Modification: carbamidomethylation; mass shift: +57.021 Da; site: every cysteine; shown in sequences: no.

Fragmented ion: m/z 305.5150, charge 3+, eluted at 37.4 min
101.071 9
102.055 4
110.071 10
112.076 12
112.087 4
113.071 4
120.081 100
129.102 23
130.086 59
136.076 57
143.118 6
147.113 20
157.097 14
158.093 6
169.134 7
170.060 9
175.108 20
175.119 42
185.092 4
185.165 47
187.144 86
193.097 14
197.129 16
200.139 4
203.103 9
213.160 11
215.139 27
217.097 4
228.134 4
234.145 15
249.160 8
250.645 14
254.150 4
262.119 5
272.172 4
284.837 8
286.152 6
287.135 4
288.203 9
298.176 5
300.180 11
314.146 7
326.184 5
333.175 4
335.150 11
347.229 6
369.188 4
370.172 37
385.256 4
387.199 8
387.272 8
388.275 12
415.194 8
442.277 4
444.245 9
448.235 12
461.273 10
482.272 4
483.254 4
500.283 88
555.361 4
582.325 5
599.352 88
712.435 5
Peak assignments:
175.119  y1 +R
272.172  y2 +P
385.256  y3 +L
500.283  y4 +D
250.645  y4²⁺
158.093  y1-NH3
482.272  y4-H2O
483.254  y4-NH3
112.087  imm. R-NH3
Leading candidate: KVWDLPR at M+1 (outside chance)

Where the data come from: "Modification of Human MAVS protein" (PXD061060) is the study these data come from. Derived from Homo sapiens. HEK293 cells transfected with MAVS plasmid 24 h; MAVS immunoprecipitated, SDS-PAGE band excised, DTT/iodoacetamide, trypsin in-gel digestion; C18 nanoLC 85-min gradient, Ultimate 3000 coupled to Orbitrap Exploris 480. Sample details: strain: HEK293; material: immunoprecipitated MAVS protein gel band; genotype: MAVS overexpression (plasmid transfection); time: 24 h after transfection; extract: MAVS immunoprecipitation, in-gel trypsin digest. Cleaved with trypsin. The measurements used Orbitrap Exploris 480 as the mass spectrometer and HCD for fragmentation.